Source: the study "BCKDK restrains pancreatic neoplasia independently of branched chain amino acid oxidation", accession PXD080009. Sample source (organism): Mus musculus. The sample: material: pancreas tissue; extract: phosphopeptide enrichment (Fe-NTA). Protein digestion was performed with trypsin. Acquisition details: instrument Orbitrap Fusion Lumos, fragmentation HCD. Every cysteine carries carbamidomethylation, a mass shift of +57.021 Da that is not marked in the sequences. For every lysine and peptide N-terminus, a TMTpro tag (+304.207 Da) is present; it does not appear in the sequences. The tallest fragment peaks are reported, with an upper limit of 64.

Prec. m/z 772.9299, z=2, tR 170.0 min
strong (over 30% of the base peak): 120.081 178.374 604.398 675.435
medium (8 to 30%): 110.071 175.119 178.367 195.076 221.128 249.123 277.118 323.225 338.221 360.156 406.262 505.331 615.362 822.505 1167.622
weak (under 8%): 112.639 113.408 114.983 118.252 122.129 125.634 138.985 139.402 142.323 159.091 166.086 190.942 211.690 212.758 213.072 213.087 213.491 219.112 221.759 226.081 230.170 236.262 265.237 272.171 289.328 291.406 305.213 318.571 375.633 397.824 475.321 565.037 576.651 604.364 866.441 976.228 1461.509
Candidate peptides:
#1 TVVAFETDVLF	99%
Mods: only the fixed ones; Monoisotopic mass: 1543.8459 Da; Intensity explained: 51%; Bond coverage: 7 of 10; From protein: Bile salt-activated lipase (Cel, Q64285); Position in protein: 403-413; Peptide ends: one end was not made by the enzyme; Order not fixed by the main ion series: E6-D8, V9-L10
Explained peaks:
120.081: Imm-F
166.086: y(1)
219.112: internal-AF
249.123: internal-FE-28
277.118: internal-FE
305.213: tag ion
406.262: b(1)
505.331: b(2)
604.398: b(3)
675.435: b(4)
822.505: b(5)
1167.622: b(8)